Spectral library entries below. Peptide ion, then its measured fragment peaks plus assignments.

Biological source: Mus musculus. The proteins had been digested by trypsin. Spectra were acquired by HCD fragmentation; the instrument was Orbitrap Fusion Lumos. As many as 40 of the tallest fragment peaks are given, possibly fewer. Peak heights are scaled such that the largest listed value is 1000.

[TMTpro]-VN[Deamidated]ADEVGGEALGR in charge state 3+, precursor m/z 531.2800
```text
- 102.055 126 [E immonium]
- 136.076 63
- 158.092 27 [y1-NH3]
- 175.119 80 [y1]
- 178.261 111
- 185.055 27
- 187.071 54 [int. N[Deamidated]A]
- 201.086 28 [int. EA]
- 215.114 31 [y2-NH3]
- 217.082 26 [int. DE-CO]
- 230.170 51
- 232.140 89 [y2]
- 244.093 39 [int. GGE]
- 245.077 143 [int. DE]
- 302.098 61 [int. N[Deamidated]AD]
- 305.215 65 [tag ion]
- 315.130 69 [int. GGEA]
- 323.225 48
- 328.197 31 [y3-NH3]
- 345.224 68 [y3]
- 376.288 48 [a1]
- 404.283 294 [b1]
- 416.262 196 [y4]
- 418.298 54
- 450.318 30
- 451.320 130
- 519.310 247 [b2]
- 545.307 48 [y5]
- 550.390 45
- 590.348 209 [b3]
- 602.326 202 [y6]
- 642.325 27 [y7-NH3]
- 659.347 1000 [y7]
- 679.431 37
- 705.374 405 [b4]
- 738.392 40
- 758.416 128 [y8]
- 806.423 98 [a5]
- 816.406 27 [b5-H2O]
- 834.417 612 [b5]
```
Certainty: 99%

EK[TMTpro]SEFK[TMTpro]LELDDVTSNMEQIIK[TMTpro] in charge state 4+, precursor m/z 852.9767
```text
- 178.258 396
- 178.268 95
- 230.170 106
- 305.214 48 [tag ion]
- 389.150 48 [int. MEQ]
- 450.317 57
- 451.320 722 [y1]
- 461.263 50
- 541.821 125
- 563.403 75
- 564.404 1000 [y2]
- 610.016 125 [b10^3+]
- 615.356 148
- 623.869 126
- 648.358 120 [b11^3+]
- 672.052 93
- 677.489 286 [y3]
- 679.403 193 [b6^2+]
- 681.381 51 [b12^3+]
- 709.060 74
- 735.943 89 [b7^2+]
- 738.073 52
- 776.085 60
- 782.093 86 [b15^3+]
- 788.520 94 [y4-NH3]
- 800.467 166 [b8^2+]
- 805.549 123 [y4]
- 825.769 68 [b16^3+]
- 857.008 92 [b9^2+]
- 863.110 53
- 868.778 53 [b17^3+]
- 914.521 137 [b10^2+]
- 921.517 77
- 934.590 101 [y5]
- 963.030 105 [b11-H2O^2+]
- 972.038 148 [b11^2+]
- 1021.569 172 [b12^2+]
- 1034.603 56
- 1072.094 59 [b13^2+]
- 1172.625 60 [b15^2+]
```
Certainty: 99%